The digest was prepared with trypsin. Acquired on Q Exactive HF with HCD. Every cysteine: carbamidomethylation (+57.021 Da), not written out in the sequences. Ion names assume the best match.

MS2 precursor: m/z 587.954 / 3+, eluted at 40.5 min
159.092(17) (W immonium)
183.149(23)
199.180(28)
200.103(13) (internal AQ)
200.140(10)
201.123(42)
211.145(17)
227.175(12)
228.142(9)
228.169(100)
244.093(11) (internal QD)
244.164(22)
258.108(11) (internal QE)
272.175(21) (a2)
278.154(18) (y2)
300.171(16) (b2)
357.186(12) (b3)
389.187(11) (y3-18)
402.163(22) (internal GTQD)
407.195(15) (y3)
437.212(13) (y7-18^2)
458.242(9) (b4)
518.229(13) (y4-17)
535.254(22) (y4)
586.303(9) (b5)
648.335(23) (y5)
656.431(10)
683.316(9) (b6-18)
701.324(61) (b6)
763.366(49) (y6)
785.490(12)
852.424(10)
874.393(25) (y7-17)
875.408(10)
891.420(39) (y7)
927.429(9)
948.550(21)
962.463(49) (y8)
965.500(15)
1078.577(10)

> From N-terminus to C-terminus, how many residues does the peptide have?
15 amino acid residues.

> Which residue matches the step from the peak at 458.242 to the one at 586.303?
Here the gap is 128.061, a match for glutamine (Q) with its residue mass of 128.059.

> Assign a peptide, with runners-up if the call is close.
* LWGTQDVAQDIQEMK - very strong, 99%

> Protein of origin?
Solute carrier family 2, facilitated glucose transporter member 3 (SLC2A3, A0A9L0RYT5), residues 245 to 259.